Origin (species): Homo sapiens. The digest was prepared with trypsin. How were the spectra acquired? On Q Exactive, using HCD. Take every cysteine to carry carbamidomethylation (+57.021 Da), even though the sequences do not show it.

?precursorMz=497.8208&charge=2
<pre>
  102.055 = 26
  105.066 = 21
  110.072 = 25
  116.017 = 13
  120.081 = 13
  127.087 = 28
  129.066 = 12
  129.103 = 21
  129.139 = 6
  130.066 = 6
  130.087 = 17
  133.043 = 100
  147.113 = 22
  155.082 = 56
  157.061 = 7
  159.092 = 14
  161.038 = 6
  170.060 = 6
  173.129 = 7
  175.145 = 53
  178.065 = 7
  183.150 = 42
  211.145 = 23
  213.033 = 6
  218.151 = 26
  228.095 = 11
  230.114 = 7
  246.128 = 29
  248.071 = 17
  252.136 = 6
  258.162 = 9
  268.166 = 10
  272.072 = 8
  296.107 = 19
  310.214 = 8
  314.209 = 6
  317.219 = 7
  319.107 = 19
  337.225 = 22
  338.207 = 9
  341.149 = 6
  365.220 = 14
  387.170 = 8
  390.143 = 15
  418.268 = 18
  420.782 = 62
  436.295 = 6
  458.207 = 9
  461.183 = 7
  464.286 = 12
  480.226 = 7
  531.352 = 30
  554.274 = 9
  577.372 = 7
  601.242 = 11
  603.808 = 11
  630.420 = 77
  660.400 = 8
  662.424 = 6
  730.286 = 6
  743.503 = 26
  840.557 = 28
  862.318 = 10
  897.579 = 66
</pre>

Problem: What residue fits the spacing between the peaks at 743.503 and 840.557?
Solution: They sit 97.054 apart, and that matches proline (P) (residue mass 97.053).

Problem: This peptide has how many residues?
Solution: The peptide is 10 residues long.

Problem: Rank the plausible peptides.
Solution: PGPIVLTVAK
Certainty: secure
Other candidates: none close

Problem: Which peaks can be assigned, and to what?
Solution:
630.420	y6+
897.579	y9+
420.782	y8++
155.082	b2+
183.150	int(PI-CO)
531.352	y5+
840.557	y8+
127.087	a2+
743.503	y7+
218.151	y2+
211.145	int(PI)
147.113	y1+
337.225	a4+
129.103	y1-H2O+
418.268	y4+
130.087	y1-NH3+
365.220	b4+
464.286	b5+
268.166	int(GPI)
310.214	int(PIV)
577.372	b6+
317.219	y3+
252.136	b3+
314.209	int(VLT)
436.295	a5+

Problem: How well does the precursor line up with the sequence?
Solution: The m/z should be 497.8184 in theory, so the error is +4.8 ppm.